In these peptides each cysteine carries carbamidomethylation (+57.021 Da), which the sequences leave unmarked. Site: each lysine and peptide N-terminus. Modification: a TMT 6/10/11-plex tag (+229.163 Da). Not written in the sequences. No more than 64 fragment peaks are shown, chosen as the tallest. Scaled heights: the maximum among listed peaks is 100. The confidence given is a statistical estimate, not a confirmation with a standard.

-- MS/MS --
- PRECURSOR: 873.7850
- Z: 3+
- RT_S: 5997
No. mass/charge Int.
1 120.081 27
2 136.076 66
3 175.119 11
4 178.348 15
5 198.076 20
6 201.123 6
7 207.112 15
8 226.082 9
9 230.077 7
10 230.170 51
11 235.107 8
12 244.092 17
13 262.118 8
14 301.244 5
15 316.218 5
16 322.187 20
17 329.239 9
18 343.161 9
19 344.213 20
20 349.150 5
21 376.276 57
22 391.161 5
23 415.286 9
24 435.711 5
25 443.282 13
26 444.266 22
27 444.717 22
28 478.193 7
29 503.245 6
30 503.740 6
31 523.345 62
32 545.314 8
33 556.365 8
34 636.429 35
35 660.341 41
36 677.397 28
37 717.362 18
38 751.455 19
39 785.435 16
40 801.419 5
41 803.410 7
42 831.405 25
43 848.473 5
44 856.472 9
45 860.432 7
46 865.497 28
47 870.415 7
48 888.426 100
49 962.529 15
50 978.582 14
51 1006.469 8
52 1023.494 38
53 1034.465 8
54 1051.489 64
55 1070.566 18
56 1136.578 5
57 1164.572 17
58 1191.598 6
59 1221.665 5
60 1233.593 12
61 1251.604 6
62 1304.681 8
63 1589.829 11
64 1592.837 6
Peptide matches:
* VDTDGNGYISFNELNDLFK, firm, 99%
Chemical formula: C112[13C]8H181N25[15N]2O38
Calculated mass: 2618.3270 Da
Share of listed intensity explained: 75%
Bonds covered: 17 of 18
From protein: Plastin-2 (LCP1, P13796)
Residues the ladder does not order: N12-E13
Explained peaks: [(376.276, "y1"), (523.345, "y2"), (636.429, "y3"), (751.455, "y4"), (865.497, "y5"), (978.582, "y6"), (1221.665, "y8"), (329.239, "b1"), (444.266, "b2"), (545.314, "b3"), (660.341, "b4"), (717.362, "b5"), (831.405, "b6"), (888.426, "b7"), (1051.489, "b8"), (1164.572, "b9"), (1251.604, "b10"), (848.473, "y5-NH3"), (870.415, "b7-H2O"), (1034.465, "b8-NH3"), (1233.593, "b10-H2O"), (301.244, "a1"), (803.410, "a6"), (860.432, "a7"), (1023.494, "a8"), (1136.578, "a9"), (201.123, "internal IS"), (207.112, "internal SF-CO"), (226.082, "internal NE-H2O"), (230.077, "internal ND"), (235.107, "internal SF"), (244.092, "internal NE"), (262.118, "internal FN"), (343.161, "internal LND"), (349.150, "internal SFN"), (391.161, "internal FNE"), (478.193, "internal SFNE"), (120.081, "immonium F"), (136.076, "immonium Y"), (230.170, "tag ion")]

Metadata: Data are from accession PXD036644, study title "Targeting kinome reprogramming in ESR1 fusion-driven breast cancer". The study's record names Homo sapiens and Mus musculus. Experimental condition: material: patient-derived xenograft tumor; clinical group: ER-positive breast cancer; fraction: 05. The protease used was trypsin. Acquisition: HCD on LTQ Orbitrap.